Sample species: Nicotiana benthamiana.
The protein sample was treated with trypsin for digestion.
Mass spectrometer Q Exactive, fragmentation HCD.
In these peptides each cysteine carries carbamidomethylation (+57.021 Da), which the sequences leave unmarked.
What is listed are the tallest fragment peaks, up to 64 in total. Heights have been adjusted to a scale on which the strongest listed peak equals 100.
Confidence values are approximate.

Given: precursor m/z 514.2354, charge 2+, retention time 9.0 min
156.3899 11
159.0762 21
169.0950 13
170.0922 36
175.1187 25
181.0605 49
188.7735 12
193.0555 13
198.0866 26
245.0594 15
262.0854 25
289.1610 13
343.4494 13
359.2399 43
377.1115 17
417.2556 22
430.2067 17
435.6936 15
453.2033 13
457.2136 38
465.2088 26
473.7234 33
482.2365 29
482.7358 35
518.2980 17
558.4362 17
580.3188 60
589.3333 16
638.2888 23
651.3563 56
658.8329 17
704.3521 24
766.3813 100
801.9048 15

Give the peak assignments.
m/z 766.3813: y6+
m/z 580.3188: y4+
m/z 651.3563: y5+
m/z 457.2136: y7++
m/z 482.7358: precursor-CH4SO++ iso1
m/z 482.2365: precursor-CH4SO++
m/z 198.0866: b2-CH4SO+
m/z 262.0854: b2+
m/z 417.2556: y3+
m/z 377.1115: b3+
m/z 245.0594: b2-NH3+

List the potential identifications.
NM(ox)DAYNRK, 99%